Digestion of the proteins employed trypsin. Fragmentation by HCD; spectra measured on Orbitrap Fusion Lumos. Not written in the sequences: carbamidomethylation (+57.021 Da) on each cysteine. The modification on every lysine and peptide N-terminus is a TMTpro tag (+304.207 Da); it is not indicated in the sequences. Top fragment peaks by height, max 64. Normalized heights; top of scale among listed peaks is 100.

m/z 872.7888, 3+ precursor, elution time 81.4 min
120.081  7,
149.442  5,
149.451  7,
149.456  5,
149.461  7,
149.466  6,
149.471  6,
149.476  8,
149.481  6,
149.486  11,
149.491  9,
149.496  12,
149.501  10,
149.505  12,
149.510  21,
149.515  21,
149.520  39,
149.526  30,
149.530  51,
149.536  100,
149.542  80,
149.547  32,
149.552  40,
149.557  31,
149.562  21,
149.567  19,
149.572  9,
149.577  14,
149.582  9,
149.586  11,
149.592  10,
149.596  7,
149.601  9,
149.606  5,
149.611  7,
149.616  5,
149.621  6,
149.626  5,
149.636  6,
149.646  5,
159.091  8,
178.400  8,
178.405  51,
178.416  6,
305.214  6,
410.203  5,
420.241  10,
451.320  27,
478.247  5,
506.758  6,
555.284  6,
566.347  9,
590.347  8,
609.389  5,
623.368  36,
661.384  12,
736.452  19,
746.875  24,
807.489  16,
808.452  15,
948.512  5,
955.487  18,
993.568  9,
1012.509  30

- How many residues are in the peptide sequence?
  19 residues long.

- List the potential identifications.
  1. N(deam)GIAFM(ox)GPPSQAMWALGDK | very high

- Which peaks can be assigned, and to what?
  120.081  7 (imm(F)),
149.442  5 (unknown),
149.451  7 (unknown),
149.456  5 (unknown),
149.461  7 (unknown),
149.466  6 (unknown),
149.471  6 (unknown),
149.476  8 (unknown),
149.481  6 (unknown),
149.486  11 (unknown),
149.491  9 (unknown),
149.496  12 (unknown),
149.501  10 (unknown),
149.505  12 (unknown),
149.510  21 (unknown),
149.515  21 (unknown),
149.520  39 (unknown),
149.526  30 (unknown),
149.530  51 (unknown),
149.536  100 (unknown),
149.542  80 (unknown),
149.547  32 (unknown),
149.552  40 (unknown),
149.557  31 (unknown),
149.562  21 (unknown),
149.567  19 (unknown),
149.572  9 (unknown),
149.577  14 (unknown),
149.582  9 (unknown),
149.586  11 (unknown),
149.592  10 (unknown),
149.596  7 (unknown),
149.601  9 (unknown),
149.606  5 (unknown),
149.611  7 (unknown),
149.616  5 (unknown),
149.621  6 (unknown),
149.626  5 (unknown),
149.636  6 (unknown),
149.646  5 (unknown),
159.091  8 (imm(W)),
178.400  8 (unknown),
178.405  51 (unknown),
178.416  6 (unknown),
305.214  6 (tag ion),
410.203  5 (int(PPSQ)),
420.241  10 (b1),
451.320  27 (y1),
478.247  5 (unknown),
506.758  6 (unknown),
555.284  6 (unknown),
566.347  9 (y2),
590.347  8 (b3),
609.389  5 (unknown),
623.368  36 (y3),
661.384  12 (b4),
736.452  19 (y4),
746.875  24 (unknown),
807.489  16 (y5),
808.452  15 (b5),
948.512  5 (b7-CH4SO),
955.487  18 (b6),
993.568  9 (y6),
1012.509  30 (b7)

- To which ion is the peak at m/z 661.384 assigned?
  The peak at m/z 661.384 belongs to b4, i.e. the first 4 residues (NGIA), charge 1+.